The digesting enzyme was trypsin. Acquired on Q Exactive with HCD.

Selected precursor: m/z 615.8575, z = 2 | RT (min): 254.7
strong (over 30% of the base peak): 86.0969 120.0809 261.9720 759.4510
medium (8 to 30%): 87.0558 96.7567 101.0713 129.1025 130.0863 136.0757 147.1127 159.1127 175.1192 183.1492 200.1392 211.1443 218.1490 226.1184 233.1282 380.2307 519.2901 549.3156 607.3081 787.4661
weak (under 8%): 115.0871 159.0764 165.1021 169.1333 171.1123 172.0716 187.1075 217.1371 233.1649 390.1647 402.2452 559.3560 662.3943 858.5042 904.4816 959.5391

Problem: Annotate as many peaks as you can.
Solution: 86.0969 -> immonium L/I; 171.1123 -> b2; 175.1192 -> y1; 559.3560 -> y5; 787.4661 -> y7; 858.5042 -> y8

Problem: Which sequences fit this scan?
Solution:
  LGTTADLSALIR - confident

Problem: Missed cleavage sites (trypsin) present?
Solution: None.

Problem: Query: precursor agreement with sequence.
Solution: The expected m/z is 615.8563, making the error +2.0 ppm.

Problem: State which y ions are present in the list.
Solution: y1, y5, y7 and y8.